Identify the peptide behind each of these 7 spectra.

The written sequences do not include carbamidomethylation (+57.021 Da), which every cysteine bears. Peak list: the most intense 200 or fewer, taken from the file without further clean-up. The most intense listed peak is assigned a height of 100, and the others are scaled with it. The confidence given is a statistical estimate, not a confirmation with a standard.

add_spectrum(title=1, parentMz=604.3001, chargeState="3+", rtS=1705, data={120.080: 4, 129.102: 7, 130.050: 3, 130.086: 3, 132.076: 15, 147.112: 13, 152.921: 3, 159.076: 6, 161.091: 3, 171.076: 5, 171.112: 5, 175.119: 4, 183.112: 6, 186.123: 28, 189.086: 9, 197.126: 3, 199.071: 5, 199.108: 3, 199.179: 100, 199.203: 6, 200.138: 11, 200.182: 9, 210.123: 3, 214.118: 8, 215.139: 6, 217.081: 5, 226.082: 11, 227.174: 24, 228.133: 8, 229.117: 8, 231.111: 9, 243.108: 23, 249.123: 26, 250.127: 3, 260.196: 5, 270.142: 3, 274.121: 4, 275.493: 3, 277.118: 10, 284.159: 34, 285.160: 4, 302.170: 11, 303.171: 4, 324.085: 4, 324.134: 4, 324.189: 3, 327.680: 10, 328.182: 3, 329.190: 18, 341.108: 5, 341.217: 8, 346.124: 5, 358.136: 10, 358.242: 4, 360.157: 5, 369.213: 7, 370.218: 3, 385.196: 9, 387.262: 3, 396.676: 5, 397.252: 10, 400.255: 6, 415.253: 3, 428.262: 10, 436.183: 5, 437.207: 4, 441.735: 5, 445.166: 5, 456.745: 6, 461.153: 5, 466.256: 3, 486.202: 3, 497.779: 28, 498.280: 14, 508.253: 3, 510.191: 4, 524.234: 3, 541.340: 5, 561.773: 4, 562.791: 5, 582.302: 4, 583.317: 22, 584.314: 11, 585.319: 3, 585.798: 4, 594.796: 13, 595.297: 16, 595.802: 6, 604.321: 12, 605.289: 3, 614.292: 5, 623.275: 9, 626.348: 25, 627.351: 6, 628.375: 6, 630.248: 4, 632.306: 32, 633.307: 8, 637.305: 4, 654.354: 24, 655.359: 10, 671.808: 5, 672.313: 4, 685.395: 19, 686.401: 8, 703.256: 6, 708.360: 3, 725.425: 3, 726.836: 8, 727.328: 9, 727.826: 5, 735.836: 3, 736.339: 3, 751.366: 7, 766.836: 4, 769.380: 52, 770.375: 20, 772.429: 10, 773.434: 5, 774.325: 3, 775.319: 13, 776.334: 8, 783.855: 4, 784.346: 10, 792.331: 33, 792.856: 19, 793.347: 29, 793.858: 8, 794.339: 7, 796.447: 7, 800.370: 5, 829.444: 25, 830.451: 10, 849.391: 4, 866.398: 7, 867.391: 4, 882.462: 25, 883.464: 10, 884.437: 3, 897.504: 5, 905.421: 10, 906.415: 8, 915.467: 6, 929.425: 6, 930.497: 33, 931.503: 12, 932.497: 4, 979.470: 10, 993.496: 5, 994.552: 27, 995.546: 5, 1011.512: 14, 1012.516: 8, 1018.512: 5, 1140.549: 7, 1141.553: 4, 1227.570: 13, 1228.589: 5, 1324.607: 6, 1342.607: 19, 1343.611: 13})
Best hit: LINQDSEELDAGEHLK
Probability: 99%
Modified residues: none
Precursor error: +2.2 ppm
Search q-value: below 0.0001
Peak labels: 147.11 y1; 260.20 y2; 397.25 y3; 583.32 y5; 654.35 y6; 327.68 y6(2+); 769.38 y7; 385.20 y7(2+); 882.46 y8; 441.74 y8(2+); 1011.51 y9; 1140.55 y10; 1227.57 y11; 614.29 y11(2+); 1342.61 y12; 671.81 y12(2+); 735.84 y13(2+); 792.86 y14(2+); 849.39 y15(2+); 227.17 b2; 341.22 b3; 800.37 b7; 929.43 b8; 129.10 y1-H2O; 130.09 y1-NH3; 751.37 y7-H2O; 993.50 y9-H2O; 561.77 y10-H2O(2+); 1324.61 y12-H2O; 726.84 y13-H2O(2+); 727.33 y13-NH3(2+); 783.86 y14-H2O(2+); 784.35 y14-NH3(2+); 324.19 b3-NH3; 199.18 a2; 346.12 internal SEE; 358.14 internal NQD; 445.17 internal NQDS; 200.18 a2 M+1; 328.18 y6(2+) M+1; 655.36 y6 M+1; 672.31 y12(2+) M+1; 727.83 y13-NH3(2+) M+1; 736.34 y13(2+) M+1; 883.46 y8 M+1; 1012.52 y9 M+1; 1141.55 y10 M+1; 1343.61 y12 M+1

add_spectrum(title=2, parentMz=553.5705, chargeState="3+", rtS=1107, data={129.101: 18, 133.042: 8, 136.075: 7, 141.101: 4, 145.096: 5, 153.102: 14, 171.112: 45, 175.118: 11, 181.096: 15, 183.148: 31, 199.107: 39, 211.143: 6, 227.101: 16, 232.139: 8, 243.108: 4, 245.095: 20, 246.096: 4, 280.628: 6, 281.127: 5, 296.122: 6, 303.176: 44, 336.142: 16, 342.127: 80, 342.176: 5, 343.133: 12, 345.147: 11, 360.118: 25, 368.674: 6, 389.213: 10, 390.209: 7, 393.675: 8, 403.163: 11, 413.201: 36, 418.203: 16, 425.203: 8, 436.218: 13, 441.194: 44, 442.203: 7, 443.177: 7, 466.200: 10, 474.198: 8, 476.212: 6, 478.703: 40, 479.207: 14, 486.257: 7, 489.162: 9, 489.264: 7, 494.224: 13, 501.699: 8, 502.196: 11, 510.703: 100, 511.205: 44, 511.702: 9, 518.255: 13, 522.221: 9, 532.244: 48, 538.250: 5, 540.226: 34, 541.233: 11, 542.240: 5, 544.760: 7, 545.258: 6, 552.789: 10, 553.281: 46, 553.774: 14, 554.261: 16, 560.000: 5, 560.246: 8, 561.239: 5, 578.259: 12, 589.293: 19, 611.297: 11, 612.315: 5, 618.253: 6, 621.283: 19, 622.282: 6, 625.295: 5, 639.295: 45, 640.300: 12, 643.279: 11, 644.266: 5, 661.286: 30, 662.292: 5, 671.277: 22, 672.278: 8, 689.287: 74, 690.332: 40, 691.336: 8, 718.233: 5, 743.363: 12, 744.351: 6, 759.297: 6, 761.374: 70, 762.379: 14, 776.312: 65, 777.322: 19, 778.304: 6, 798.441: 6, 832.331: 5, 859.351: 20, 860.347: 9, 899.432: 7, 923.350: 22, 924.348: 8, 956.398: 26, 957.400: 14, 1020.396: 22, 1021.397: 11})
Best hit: PTPEDVPM[Oxidation]DENDAGR
Probability: 99%
Modified residues: oxidation on M8
Precursor error: +0.4 ppm
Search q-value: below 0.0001
Peak labels: 175.12 y1; 232.14 y2; 303.18 y3; 418.20 y4; 532.24 y5; 661.29 y6; 776.31 y7; 923.35 y8; 1020.40 y9; 510.70 y9(2+); 199.11 b2; 425.20 b4; 540.23 b5; 639.30 b6; 643.28 y6-H2O; 859.35 y8-CH4SO; 956.40 y9-CH4SO; 478.70 y9-CH4SO(2+); 501.70 y9-H2O(2+); 181.10 b2-H2O; 522.22 b5-H2O; 621.28 b6-H2O; 171.11 a2; 611.30 a6; 227.10 internal PE; 245.10 internal PM[Oxidation]; 342.13 internal PED; 360.12 internal PM[Oxidation]D; 441.19 internal PEDV; 443.18 internal TPED; 489.16 internal PM[Oxidation]DE; 538.25 internal PEDVP; 718.23 internal PM[Oxidation]DEND; 246.10 internal PM[Oxidation] M+1; 343.13 internal PED M+1; 479.21 y9-CH4SO(2+) M+1; 511.21 y9(2+) M+1; 511.70 y9(2+) M+2; 541.23 b5 M+1; 542.24 b5 M+2; 622.28 b6-H2O M+1; 640.30 b6 M+1; 662.29 y6 M+1; 777.32 y7 M+1; 860.35 y8-CH4SO M+1; 924.35 y8 M+1; 957.40 y9-CH4SO M+1; 1021.40 y9 M+1

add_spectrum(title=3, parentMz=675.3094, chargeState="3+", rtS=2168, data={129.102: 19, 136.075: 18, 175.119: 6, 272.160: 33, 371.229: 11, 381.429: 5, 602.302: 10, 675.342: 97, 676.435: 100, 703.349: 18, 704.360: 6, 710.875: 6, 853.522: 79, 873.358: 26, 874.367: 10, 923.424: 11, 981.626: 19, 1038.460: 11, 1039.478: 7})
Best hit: VRNDDSADIDGYTGPWSR
Probability: 90%
Modified residues: none
Precursor error: +1.6 ppm
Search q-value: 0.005
Peak labels: 175.12 y1; 602.30 y5; 703.35 y6; 923.42 y8; 1038.46 y9; 873.36 b8; 136.08 immonium Y; 874.37 b8 M+1

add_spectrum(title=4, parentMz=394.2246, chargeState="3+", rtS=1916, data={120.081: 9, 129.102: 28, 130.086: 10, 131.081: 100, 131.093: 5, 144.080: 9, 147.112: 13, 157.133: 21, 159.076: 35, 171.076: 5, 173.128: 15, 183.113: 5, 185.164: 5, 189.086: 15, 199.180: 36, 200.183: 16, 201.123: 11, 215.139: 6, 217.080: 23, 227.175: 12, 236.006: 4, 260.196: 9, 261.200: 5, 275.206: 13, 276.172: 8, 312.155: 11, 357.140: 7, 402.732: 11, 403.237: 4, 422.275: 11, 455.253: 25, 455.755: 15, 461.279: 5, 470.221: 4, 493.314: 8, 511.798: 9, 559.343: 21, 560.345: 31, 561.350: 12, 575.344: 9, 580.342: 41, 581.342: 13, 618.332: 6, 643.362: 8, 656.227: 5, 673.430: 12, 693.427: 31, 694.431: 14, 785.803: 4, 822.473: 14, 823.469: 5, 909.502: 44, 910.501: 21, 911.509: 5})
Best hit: SAISEISAFKK
Probability: 99%
Modified residues: none
Precursor error: +1.7 ppm
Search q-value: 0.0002
Peak labels: 147.11 y1; 275.21 y2; 422.28 y3; 493.31 y4; 580.34 y5; 693.43 y6; 822.47 y7; 909.50 y8; 455.25 y8(2+); 511.80 y9(2+); 159.08 b2; 129.10 y1-H2O; 130.09 y1-NH3; 402.73 y7-H2O(2+); 470.22 b5-H2O; 131.08 a2; 173.13 internal IS-CO; 183.11 internal IS-H2O; 189.09 internal SE-CO; 201.12 internal IS; 217.08 internal SE; 276.17 internal FK; 120.08 immonium F; 403.24 y7-H2O(2+) M+1; 455.76 y8(2+) M+1; 581.34 y5 M+1; 694.43 y6 M+1; 823.47 y7 M+1; 910.50 y8 M+1; 911.51 y8 M+2

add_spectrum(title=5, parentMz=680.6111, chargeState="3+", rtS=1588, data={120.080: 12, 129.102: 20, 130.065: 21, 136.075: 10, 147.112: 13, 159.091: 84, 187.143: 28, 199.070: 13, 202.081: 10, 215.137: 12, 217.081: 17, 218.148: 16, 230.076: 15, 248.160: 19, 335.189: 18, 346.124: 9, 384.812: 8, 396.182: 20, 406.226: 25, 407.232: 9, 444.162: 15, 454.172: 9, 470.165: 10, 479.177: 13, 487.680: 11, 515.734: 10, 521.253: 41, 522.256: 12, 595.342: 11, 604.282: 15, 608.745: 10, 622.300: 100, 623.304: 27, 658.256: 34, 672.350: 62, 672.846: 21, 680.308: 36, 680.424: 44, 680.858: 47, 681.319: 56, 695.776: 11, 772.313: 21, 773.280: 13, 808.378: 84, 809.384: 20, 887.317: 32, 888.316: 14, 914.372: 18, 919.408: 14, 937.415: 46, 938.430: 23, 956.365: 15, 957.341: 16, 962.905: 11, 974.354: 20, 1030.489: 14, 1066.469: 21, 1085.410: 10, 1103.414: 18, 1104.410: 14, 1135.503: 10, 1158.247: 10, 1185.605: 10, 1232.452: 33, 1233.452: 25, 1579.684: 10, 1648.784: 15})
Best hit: NDSHGFNDSEEWTDASTK
Probability: 99%
Modified residues: none
Precursor error: -1.3 ppm
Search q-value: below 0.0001
Peak labels: 147.11 y1; 248.16 y2; 335.19 y3; 406.23 y4; 521.25 y5; 622.30 y6; 808.38 y7; 937.42 y8; 1066.47 y9; 230.08 b2; 454.17 b4; 658.26 b6; 772.31 b7; 887.32 b8; 444.16 b8(2+); 974.35 b9; 487.68 b9(2+); 1103.41 b10; 1232.45 b11; 129.10 y1-H2O; 604.28 y6-H2O; 396.18 y7-NH3(2+); 919.41 y8-H2O; 1135.50 y10-H2O; 956.37 b9-H2O; 957.34 b9-NH3; 479.18 b9-NH3(2+); 1085.41 b10-H2O; 202.08 a2; 199.07 internal SE-H2O; 217.08 internal SE; 346.12 internal SEE; 120.08 immonium F; 159.09 immonium W; 407.23 y4 M+1; 522.26 y5 M+1; 623.30 y6 M+1; 809.38 y7 M+1; 888.32 b8 M+1; 1104.41 b10 M+1; 1233.45 b11 M+1

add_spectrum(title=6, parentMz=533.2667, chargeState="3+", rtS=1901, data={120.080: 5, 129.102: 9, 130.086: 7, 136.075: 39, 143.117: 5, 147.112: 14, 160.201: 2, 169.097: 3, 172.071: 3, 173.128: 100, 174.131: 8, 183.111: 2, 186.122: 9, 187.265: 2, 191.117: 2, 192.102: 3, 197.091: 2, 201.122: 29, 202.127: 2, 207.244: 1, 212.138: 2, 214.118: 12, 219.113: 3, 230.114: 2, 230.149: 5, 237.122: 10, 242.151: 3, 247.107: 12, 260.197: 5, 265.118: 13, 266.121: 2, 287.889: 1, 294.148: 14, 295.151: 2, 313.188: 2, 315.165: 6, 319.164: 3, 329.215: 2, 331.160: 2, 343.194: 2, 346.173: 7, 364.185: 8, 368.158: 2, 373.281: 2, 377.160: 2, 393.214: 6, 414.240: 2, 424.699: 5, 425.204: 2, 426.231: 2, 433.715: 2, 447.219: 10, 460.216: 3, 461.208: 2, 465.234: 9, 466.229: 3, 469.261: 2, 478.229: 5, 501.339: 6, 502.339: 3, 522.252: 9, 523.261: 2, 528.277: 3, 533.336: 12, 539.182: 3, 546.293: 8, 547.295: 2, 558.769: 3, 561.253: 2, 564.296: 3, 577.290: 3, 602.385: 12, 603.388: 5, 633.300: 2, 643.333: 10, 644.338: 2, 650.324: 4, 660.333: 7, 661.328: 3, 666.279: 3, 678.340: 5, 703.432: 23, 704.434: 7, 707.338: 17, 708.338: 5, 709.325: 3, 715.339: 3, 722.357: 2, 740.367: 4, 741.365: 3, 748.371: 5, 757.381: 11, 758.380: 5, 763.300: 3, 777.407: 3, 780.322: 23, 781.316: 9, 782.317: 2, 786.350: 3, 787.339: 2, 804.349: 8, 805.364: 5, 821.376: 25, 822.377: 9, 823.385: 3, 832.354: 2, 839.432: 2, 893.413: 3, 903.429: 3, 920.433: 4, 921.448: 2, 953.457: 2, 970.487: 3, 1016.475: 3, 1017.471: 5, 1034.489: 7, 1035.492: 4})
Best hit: SLYTVNVNGQEVM[Oxidation]K
Probability: 99%
Modified residues: oxidation on M13
Precursor error: -2.2 ppm
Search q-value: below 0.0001
Peak labels: 147.11 y1; 294.15 y2; 393.21 y3; 522.25 y4; 650.32 y5; 707.34 y6; 821.38 y7; 920.43 y8; 1034.49 y9; 201.12 b2; 364.19 b3; 465.23 b4; 564.30 b5; 678.34 b6; 777.41 b7; 129.10 y1-H2O; 130.09 y1-NH3; 230.15 y2-CH4SO; 329.22 y3-CH4SO; 633.30 y5-NH3; 643.33 y6-CH4SO; 757.38 y7-CH4SO; 804.35 y7-NH3; 903.43 y8-NH3; 970.49 y9-CH4SO; 1016.48 y9-H2O; 1017.47 y9-NH3; 558.77 y10-NH3(2+); 183.11 b2-H2O; 346.17 b3-H2O; 447.22 b4-H2O; 546.29 b5-H2O; 660.33 b6-H2O; 661.33 b6-NH3; 173.13 a2; 172.07 internal NG; 186.12 internal VN-CO; 214.12 internal VN; 237.12 internal YT-CO; 247.11 internal YT-H2O; 265.12 internal YT; 313.19 internal VNV; 315.17 internal TVN; 478.23 internal YTVN; 136.08 immonium Y; 174.13 a2 M+1; 202.13 b2 M+1; 266.12 internal YT M+1; 295.15 y2 M+1; 547.30 b5-H2O M+1; 644.34 y6-CH4SO M+1; 708.34 y6 M+1; 758.38 y7-CH4SO M+1; 822.38 y7 M+1; 823.39 y7 M+2; 1035.49 y9 M+1

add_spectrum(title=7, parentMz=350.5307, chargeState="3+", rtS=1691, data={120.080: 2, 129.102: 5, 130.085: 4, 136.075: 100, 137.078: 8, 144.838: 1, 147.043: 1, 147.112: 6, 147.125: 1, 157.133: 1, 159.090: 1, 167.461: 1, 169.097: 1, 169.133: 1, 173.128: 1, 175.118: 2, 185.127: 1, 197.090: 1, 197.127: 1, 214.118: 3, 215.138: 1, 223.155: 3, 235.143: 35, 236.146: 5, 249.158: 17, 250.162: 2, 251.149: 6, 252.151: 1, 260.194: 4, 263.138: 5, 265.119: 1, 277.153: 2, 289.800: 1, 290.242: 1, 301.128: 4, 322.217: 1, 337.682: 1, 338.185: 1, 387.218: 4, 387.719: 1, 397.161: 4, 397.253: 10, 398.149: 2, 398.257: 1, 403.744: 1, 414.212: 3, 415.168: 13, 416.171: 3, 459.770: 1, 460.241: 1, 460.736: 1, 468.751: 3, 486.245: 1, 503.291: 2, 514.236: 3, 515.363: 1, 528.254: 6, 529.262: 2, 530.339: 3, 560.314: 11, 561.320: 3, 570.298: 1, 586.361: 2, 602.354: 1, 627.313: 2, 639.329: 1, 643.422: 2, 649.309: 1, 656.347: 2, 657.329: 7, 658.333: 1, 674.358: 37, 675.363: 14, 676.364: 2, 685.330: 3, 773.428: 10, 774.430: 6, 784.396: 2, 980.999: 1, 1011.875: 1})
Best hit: LYVNYHLK
Probability: 99%
Modified residues: none
Precursor error: -0.3 ppm
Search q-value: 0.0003
Peak labels: 147.11 y1; 260.19 y2; 397.25 y3; 560.31 y4; 674.36 y5; 337.68 y5(2+); 773.43 y6; 387.22 y6(2+); 468.75 y7(2+); 277.15 b2; 129.10 y1-H2O; 130.09 y1-NH3; 657.33 y5-NH3; 460.24 y7-NH3(2+); 249.16 a2; 214.12 internal VN; 223.16 internal HL-CO; 235.14 internal YV-CO; 251.15 internal HL; 263.14 internal YV; 301.13 internal YH; 414.21 internal YHL; 415.17 internal NYH; 514.24 internal VNYH; 528.25 internal NYHL; 136.08 immonium Y; 137.08 immonium Y M+1; 236.15 internal YV-CO M+1; 250.16 a2 M+1; 252.15 internal HL M+1; 338.19 y5(2+) M+1; 387.72 y6(2+) M+1; 398.26 y3 M+1; 416.17 internal NYH M+1; 529.26 internal NYHL M+1; 561.32 y4 M+1; 658.33 y5-NH3 M+1; 675.36 y5 M+1; 676.36 y5 M+2; 774.43 y6 M+1

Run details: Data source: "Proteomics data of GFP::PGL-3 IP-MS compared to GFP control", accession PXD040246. Source organism: Caenorhabditis elegans. The sample: material: embryos; treatment: heat stress (26 °C); extract: GFP-Trap immunoprecipitation. Digestion of the proteins employed trypsin. Measured on Orbitrap Exploris 480 (HCD).